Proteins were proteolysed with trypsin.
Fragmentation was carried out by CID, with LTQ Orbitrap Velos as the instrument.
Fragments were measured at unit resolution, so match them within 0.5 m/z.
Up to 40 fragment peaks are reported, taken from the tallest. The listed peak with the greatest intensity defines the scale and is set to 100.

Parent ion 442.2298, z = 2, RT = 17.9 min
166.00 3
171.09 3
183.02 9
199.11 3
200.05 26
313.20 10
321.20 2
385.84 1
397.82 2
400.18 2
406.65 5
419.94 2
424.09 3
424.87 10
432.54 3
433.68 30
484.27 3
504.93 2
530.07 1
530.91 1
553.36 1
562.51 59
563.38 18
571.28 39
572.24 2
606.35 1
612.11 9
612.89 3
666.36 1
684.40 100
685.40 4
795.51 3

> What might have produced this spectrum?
{"AQISYSSK": "99%"}

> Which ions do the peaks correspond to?
m/z 183.02: b2-NH3
m/z 200.05: b2
m/z 313.20: b3
m/z 321.20: y3
m/z 397.82: y7-H2O(2+)
m/z 406.65: y7(2+)
m/z 433.68: precursor-H2O(2+)
m/z 484.27: y4
m/z 571.28: y5
m/z 572.24: y5+i
m/z 666.36: y6-H2O
m/z 684.40: y6
m/z 685.40: y6+i
m/z 795.51: y7-NH3

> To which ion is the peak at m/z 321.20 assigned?
m/z 321.20 is identified as y3, representing the last 3 residues (SSK), charge 1+.

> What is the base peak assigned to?
You are looking at y6 at m/z 684.40, which corresponds to the last 6 residues (ISYSSK), charge 1+.

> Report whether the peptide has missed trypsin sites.
None.

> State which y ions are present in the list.
y3, y4, y5, y6 and y7.